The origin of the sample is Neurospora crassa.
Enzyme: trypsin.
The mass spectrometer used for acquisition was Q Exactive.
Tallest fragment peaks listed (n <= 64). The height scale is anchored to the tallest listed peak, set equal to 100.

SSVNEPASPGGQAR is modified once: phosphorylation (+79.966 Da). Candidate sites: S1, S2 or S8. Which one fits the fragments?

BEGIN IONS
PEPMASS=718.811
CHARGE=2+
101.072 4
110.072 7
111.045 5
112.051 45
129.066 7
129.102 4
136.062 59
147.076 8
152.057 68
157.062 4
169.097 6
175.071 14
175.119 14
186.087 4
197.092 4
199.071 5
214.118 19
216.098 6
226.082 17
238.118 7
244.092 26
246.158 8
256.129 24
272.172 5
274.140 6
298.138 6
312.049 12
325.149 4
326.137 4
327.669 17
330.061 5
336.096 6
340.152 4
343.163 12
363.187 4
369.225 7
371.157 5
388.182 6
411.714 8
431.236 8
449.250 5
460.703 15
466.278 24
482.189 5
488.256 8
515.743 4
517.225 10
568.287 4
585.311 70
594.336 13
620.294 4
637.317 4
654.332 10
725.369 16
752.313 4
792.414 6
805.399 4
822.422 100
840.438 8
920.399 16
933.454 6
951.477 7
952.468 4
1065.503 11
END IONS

S8 bears the modification, and the peptide is SSVNEPAS(ph)PGGQAR. What is seen for b2 at 175.071, y9^2 at 460.703 and y9 at 920.399 fits S8 and does not fit S2. S8 fits b2 at 175.071, y9^2 at 460.703 and y9 at 920.399; the alternative, S1, fails to.

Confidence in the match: 99%
Assignments: 101.072 is immonium Q, 147.076 is a2, 157.062 is b2-H2O, 169.097 is internal PA, 175.071 is b2, 175.119 is y1, 186.087 is internal GQ, 214.118 is internal VN, 216.098 is internal NE-CO, 226.082 is internal NE-H2O, 244.092 is internal NE, 246.158 is y2, 256.129 is b3-H2O, 274.140 is b3, 298.138 is internal EPA, 325.149 is internal VNE-H2O, 327.669 is y7-H3PO4^2, 336.096 is internal PAS(ph), 343.163 is internal VNE, 363.187 is y8-H3PO4^2, 371.157 is b4-NH3, 388.182 is b4, 411.714 is y9-H3PO4^2, 431.236 is y4, 460.703 is y9^2, 488.256 is y5, 517.225 is b5, 568.287 is y6-NH3, 585.311 is y6, 654.332 is y7-H3PO4, 725.369 is y8-H3PO4, 752.313 is y7, 822.422 is y9-H3PO4, 920.399 is y9, 1065.503 is y11-H3PO4